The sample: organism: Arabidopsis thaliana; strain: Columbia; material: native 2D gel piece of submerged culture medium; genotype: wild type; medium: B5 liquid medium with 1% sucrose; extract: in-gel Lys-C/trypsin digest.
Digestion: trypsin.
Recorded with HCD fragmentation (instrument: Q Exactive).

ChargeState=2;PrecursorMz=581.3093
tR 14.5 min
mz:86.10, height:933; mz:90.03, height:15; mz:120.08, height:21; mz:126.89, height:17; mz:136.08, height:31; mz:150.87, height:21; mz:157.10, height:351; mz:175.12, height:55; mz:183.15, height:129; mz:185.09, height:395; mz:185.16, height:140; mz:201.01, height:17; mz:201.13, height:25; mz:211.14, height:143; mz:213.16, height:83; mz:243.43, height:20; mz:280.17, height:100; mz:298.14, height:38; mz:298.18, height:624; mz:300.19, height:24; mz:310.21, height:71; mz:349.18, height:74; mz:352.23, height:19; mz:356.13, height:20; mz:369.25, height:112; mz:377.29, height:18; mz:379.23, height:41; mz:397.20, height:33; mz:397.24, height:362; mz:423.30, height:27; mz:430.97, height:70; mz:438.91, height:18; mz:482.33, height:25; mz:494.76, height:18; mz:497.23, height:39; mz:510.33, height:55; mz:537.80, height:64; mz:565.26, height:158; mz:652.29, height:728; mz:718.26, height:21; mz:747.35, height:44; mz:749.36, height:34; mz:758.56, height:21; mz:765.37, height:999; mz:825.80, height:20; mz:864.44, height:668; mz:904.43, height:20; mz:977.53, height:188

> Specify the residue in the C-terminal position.
Arginine (R)

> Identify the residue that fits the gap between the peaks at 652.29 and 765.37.
The residue mass of leucine or isoleucine (L/I) is 113.08, which matches the gap of 113.08.

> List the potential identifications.
SPIVISSESSR
Certainty: 99%
Competing matches: none found

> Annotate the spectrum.
86.10  imm L/I
157.10  a2
175.12  y1
183.15  int PI-CO
185.09  b2
185.16  int IV-CO
201.13  int IS
211.14  int PI
213.16  int IV
280.17  b3-H2O
298.18  b3
300.19  int VIS
310.21  int PIV
349.18  y3
369.25  a4
379.23  b4-H2O
397.24  b4
423.30  int PIVI
482.33  a5
510.33  b5
537.80  y10^2+
565.26  y5
652.29  y6
765.37  y7
864.44  y8
977.53  y9

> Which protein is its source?
CO(2)-response secreted protease (CRSP, Q9LNU1, Arabidopsis thaliana), residues 757 to 767 (not unique: other genes encoding it, 3).